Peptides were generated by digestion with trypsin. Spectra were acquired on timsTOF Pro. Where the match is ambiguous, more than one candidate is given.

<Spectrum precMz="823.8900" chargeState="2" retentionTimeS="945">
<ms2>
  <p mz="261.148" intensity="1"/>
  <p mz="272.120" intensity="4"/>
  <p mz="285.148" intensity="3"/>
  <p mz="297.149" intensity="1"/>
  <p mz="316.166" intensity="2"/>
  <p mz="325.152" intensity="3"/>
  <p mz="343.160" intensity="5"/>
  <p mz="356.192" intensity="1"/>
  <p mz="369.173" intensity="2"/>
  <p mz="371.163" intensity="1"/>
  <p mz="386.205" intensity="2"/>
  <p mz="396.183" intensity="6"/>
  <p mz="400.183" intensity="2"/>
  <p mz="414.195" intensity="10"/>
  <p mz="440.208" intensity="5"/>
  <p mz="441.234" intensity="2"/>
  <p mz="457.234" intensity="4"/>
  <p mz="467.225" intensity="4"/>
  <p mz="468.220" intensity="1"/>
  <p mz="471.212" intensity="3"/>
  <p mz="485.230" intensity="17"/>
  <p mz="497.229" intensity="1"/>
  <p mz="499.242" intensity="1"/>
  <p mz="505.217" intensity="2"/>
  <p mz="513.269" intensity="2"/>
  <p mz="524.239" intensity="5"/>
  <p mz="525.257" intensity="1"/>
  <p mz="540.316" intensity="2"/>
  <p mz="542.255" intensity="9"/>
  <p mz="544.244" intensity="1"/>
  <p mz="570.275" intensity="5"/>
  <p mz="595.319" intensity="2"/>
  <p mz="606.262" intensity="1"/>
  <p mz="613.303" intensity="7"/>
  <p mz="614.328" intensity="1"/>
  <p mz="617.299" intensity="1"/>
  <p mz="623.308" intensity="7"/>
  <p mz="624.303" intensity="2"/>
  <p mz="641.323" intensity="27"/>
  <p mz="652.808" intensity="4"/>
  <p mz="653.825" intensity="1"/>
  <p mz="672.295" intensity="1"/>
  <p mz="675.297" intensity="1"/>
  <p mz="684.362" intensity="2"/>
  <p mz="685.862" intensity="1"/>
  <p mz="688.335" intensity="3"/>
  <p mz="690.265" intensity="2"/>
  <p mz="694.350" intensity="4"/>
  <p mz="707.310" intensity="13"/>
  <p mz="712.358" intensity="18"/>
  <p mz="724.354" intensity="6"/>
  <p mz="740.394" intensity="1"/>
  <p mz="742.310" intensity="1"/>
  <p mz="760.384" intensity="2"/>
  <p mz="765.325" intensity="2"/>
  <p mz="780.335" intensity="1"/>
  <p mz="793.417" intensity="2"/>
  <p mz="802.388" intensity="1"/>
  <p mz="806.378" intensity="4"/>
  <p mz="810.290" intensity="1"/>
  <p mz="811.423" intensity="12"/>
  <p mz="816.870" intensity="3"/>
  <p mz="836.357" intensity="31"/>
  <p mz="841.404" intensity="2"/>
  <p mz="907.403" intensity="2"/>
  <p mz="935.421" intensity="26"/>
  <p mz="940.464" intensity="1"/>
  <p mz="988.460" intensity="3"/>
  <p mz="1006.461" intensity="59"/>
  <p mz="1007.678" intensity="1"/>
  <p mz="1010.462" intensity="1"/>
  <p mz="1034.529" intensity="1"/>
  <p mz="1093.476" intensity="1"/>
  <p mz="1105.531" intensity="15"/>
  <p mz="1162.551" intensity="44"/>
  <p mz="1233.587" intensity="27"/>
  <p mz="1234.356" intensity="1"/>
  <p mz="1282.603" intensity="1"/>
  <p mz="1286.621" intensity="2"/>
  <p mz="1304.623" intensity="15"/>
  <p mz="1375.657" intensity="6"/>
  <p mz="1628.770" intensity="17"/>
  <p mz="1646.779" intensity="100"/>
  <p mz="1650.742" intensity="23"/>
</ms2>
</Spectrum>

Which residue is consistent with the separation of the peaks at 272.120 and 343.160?
Gap of 71.040 observed, consistent with residue mass 71.037 for alanine (A).

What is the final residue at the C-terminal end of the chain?
Lysine, i.e. K.

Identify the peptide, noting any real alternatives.
EAAAAAGVAVETTDENK (very strong)

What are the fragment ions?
{"y(4)+": 505.22, "y(5)+": 606.26, "y(6)+": 707.31, "y(7)+": 836.36, "y(8)+": 935.42, "y(8)++": 468.22, "y(9)+": 1006.46, "y(10)+": 1105.53, "y(11)+": 1162.55, "y(12)+": 1233.59, "y(12)++": 617.30, "y(13)+": 1304.62, "y(13)++": 652.81, "y(14)+": 1375.66, "y(14)++": 688.34, "b(3)+": 272.12, "b(4)+": 343.16, "b(5)+": 414.20, "b(6)+": 485.23, "b(7)+": 542.26, "b(8)+": 641.32, "b(9)+": 712.36, "b(10)+": 811.42, "b(11)+": 940.46, "y(9)-H2O+": 988.46, "y(13)-H2O+": 1286.62, "b(4)-H2O+": 325.15, "b(5)-H2O+": 396.18, "b(6)-H2O+": 467.23, "b(7)-H2O+": 524.24, "b(8)-H2O+": 623.31, "b(9)-H2O+": 694.35, "b(10)-H2O+": 793.42, "a(6)+": 457.23, "a(9)+": 684.36, "parent+": 1646.78}

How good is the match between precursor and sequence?
Expected m/z 823.8970; deviation -8.5 ppm.